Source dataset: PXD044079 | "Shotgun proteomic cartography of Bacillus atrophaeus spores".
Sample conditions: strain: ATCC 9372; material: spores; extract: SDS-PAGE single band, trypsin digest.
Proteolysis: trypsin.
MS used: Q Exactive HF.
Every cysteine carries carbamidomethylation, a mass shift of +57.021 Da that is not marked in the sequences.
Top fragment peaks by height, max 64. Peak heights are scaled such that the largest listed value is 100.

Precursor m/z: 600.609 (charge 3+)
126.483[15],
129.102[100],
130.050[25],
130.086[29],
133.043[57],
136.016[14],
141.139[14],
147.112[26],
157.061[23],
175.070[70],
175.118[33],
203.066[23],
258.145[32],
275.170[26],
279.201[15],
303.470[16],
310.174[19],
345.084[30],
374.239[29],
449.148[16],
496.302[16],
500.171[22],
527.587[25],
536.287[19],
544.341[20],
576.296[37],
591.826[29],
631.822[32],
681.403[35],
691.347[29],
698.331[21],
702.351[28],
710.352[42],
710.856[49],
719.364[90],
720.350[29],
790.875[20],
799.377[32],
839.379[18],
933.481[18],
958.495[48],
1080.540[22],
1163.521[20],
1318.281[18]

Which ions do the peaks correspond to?
y1 147.11
y2 275.17
y3 374.24
y5 544.34
y6 681.40
y8 933.48
y9 1080.54
y10²⁺ 576.30
y13²⁺ 719.36
y14²⁺ 799.38
b2 203.07
y1-H2O 129.10
y1-NH3 130.09
y2-NH3 258.15
y11-NH3²⁺ 631.82
y13-H2O²⁺ 710.35
y13-NH3²⁺ 710.86
y14-NH3²⁺ 790.88
b3-H2O 345.08
a2 175.07
C(cam) immonium 133.04

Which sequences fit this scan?
DSCGTQAFHDHGIVQK
Confidence: 0.99

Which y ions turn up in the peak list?
y1, y2, y3, y5, y6, y8, y9, y10, y13 and y14.

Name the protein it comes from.
Delta-aminolevulinic acid dehydratase (BATR1942_11835, A0ABN3ZBG2), residues 86 to 101.